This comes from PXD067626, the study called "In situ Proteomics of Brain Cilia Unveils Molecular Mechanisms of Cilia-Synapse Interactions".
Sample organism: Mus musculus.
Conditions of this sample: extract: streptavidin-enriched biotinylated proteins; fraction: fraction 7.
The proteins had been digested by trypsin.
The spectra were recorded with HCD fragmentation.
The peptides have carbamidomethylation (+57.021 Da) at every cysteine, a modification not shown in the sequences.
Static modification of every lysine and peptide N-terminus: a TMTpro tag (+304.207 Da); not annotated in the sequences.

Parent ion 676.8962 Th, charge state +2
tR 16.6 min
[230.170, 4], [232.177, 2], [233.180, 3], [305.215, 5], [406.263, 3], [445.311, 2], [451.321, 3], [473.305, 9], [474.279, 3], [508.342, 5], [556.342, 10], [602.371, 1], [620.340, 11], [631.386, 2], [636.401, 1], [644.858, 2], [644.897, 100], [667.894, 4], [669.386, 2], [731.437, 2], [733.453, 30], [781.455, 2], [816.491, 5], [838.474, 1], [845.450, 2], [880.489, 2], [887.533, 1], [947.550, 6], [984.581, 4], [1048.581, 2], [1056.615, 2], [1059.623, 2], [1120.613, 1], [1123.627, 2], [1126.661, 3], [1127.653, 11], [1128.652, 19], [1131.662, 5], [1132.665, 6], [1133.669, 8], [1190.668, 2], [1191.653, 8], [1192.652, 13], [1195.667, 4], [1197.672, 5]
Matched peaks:
y1 +K: 451.321
y2 +G: 508.342
y3 +Q: 636.401
y4 +P: 733.453
y5 +M[+15.9949]: 880.489
b2 +PA: 473.305
b3 +M[+15.9949]: 620.340
b5 +PQ: 845.450
y5-CH4SO: 816.491
y6-CH4SO: 887.533
b3-CH4SO: 556.342
b5-CH4SO: 781.455
b6-CH4SO: 838.474
a2: 445.311
precursor-CH4SO++: 644.897
precursor-H2O++: 667.894
intact tag: 305.215
Shortlist:
1. PAM[+15.9949]PQGK (99%)
Error: -0.0 ppm; Backbone bonds with an ion: 5 of 6; Protein's organism: Mus musculus; Neutral mass: 1351.778 Da